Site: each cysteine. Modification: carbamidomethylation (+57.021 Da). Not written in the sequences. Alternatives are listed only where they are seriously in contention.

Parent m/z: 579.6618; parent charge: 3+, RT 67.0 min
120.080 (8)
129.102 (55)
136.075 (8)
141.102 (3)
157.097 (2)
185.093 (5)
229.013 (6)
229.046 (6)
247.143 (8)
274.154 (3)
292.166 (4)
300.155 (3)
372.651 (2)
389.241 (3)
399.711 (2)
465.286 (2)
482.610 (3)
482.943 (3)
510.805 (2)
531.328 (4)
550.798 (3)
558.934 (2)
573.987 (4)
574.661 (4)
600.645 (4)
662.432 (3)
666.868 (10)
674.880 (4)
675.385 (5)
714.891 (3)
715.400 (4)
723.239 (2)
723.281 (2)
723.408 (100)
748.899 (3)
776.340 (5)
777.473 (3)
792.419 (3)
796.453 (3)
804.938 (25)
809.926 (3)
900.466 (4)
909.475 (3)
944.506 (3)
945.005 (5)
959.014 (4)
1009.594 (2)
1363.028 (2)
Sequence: KYPSLELERRGYLL
Chance of being right: 0.90
Modified residues: none
Monoisotopic mass: 1735.9621 Da
Error: +0.8 ppm
Backbone bonds with an ion: 4 of 13
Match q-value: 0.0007
Protein: Heterochromatin protein 1-binding protein 3 (HP1BP3, Q5SSJ5)
Taxon: Homo sapiens
Observed mass: 1735.964 Da
Matched peaks:
ion	m/z
Imm-Y	136.075
internal PS-CO	157.097
internal PS	185.093
b2-H2O	274.154
b2	292.166
y6²⁺	389.241
y12³⁺	482.610
y12³⁺+i	482.943
parent-NH3³⁺	573.987
y11²⁺	674.880
y11²⁺+i	675.385
y12-NH3²⁺	714.891
y12²⁺	723.408
y6	777.473
y13²⁺	804.938

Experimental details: The sample is from Homo sapiens. Sample conditions: material: frontal cortex; clinical group: Alzheimer's disease. For digestion, Lys-N was used. Instrument = Orbitrap Eclipse; fragmentation = HCD.